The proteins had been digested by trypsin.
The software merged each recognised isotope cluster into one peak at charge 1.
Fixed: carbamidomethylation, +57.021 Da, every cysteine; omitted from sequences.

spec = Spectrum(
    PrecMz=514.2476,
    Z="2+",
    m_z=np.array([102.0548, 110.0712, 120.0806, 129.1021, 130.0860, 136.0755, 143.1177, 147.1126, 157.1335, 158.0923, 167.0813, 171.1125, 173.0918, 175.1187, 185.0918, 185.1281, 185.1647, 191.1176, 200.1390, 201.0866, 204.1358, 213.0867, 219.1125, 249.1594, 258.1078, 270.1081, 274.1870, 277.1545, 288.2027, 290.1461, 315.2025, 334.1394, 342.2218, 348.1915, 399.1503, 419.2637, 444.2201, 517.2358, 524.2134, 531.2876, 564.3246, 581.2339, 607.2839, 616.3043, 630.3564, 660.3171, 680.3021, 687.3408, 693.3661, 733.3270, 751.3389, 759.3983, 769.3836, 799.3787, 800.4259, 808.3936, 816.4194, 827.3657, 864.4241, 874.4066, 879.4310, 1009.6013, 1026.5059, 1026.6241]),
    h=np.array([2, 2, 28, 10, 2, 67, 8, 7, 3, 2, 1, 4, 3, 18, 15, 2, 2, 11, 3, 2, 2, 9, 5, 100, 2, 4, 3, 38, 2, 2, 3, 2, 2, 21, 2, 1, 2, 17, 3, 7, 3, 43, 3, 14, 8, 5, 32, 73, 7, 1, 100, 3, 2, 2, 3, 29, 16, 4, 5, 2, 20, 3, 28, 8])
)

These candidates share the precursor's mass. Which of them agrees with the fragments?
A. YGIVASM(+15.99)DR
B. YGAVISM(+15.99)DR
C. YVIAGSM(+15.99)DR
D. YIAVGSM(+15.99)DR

YIAVGSM(+15.99)DR, listed as D.

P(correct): 99%
Peak labels: 136.0755 [immonium Y] | 143.1177 [AV-28 internal] | 157.1335 [IA-28 internal] | 158.0923 [y1-17] | 171.1125 [AV internal] | 175.1187 [y1] | 185.1281 [IA internal] | 249.1594 [a2] | 277.1545 [b2] | 290.1461 [y2] | 348.1915 [b3] | 517.2358 [y5-64] | 524.2134 [y4] | 581.2339 [y5] | 616.3043 [y6-64] | 680.3021 [y6] | 687.3408 [y7-64] | 733.3270 [y7-18] | 751.3389 [y7] | 800.4259 [y8-64] | 864.4241 [y8]